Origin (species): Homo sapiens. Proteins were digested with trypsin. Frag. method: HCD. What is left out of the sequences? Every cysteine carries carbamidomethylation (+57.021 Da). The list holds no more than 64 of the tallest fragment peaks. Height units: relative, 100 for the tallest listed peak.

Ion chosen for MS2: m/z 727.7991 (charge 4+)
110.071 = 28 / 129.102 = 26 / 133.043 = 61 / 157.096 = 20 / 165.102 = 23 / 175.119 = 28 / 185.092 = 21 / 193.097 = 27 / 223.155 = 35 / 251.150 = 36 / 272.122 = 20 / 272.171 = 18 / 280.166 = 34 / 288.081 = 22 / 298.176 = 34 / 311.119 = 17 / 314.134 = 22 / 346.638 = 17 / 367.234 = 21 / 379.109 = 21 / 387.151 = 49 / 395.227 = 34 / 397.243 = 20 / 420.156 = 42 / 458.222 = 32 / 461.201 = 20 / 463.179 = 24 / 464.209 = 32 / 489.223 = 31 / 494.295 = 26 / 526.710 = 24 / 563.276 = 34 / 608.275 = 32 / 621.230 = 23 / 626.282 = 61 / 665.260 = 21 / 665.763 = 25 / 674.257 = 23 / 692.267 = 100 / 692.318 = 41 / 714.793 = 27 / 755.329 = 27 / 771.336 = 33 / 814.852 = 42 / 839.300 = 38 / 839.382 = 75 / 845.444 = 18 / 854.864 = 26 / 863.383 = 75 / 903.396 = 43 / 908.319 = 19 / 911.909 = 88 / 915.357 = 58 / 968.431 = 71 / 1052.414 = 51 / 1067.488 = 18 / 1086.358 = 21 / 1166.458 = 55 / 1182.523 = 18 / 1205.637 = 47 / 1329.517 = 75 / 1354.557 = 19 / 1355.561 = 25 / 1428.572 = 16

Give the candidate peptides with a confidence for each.
TPDFCAM[Oxidation]SCPPSLVYNHCEHGCPR (90%) or PTDFCAM[Oxidation]SCPPSLVYNHCEHGCPR (10%)
Two adjacent residues could be the other way round.

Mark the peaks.
immonium H = 110.071, immonium C(cam) = 133.043, int. PS-CO = 157.096, y1 = 175.119, int. PS = 185.092, y2 = 272.171, int. PSL-H2O = 280.166, int. PSL = 298.176, b3 = 314.134, int. CAM[Oxidation] = 379.109, int. PPSL = 395.227, int. PSLV = 397.243, b4 = 461.201, y4 = 489.223, int. PPSLV = 494.295, y8^2 = 526.710, y15^3 = 608.275, b5 = 621.230, y5 = 626.282, y10^2 = 665.260, y10^2 iso1 = 665.763, b6-H2O = 674.257, b6 = 692.267, y11^2 = 714.793, y6 = 755.329, y12^2 = 771.336, y13^2 = 814.852, b7 = 839.300, y14-NH3^2 = 854.864, y14^2 = 863.383, y15-NH3^2 = 903.396, b8-H2O = 908.319, y15^2 = 911.909, y7 = 915.357, y8 = 1052.414, b9 = 1086.358, y9 = 1166.458, y10 = 1329.517, y11 = 1428.572

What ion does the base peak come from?
The peak at m/z 692.267 is the ion b6, which here means the first 6 residues (TPDFCA), charge 1+.